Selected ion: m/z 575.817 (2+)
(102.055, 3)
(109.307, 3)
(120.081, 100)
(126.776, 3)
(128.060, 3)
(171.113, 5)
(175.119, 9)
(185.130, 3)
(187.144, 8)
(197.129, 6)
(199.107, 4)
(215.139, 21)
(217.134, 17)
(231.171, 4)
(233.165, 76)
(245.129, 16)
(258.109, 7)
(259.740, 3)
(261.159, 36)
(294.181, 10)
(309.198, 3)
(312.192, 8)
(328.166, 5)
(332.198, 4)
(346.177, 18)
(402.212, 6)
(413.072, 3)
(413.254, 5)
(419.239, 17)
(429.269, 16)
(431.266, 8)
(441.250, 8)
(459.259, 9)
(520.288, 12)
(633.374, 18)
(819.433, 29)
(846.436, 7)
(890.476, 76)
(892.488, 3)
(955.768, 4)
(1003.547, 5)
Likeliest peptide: FLAGELTPFR (very strong, 99%)
PTMs: none
Formula: C55H83N13O14
Calculated mass: 1149.6182 Da
Matched intensity: 88%
Bonds covered: 7 of 9
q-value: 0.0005
Taxon: Physcomitrium patens
Residues whose order the peaks leave open: G4-E5, P8-F9
Assigned peaks: Imm-F at 120.081, a2 at 233.165, y8 at 890.476, b2 at 261.159, y7 at 819.433, int. LT at 215.139, y5 at 633.374, int. TPF at 346.177, y3 at 419.239, int. PF-CO at 217.134, int. PF at 245.129, y4 at 520.288, int. LTP-H2O at 294.181, y1 at 175.119, int. LTPF at 459.259, int. LTP at 312.192, int. LT-CO at 187.144, int. AGE at 258.109, int. LT-H2O at 197.129, y3-NH3 at 402.212, y9 at 1003.547, int. TPF-H2O at 328.166, int. TP-CO at 171.113, int. TP at 199.107, b3 at 332.198, Imm-E at 102.055, int. LA at 185.130

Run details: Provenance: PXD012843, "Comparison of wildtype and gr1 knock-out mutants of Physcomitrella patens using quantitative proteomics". Sample from Physcomitrium patens. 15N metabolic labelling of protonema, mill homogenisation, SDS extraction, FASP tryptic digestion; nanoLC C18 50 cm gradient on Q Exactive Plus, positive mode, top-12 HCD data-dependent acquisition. Experimental condition: material: protonema; treatment: low light; mixed genotypes: wild type background (plastid roGFP2 sensor line) and gr1 knockout. The enzyme used for digestion was trypsin. Note that fragmentation was by HCD.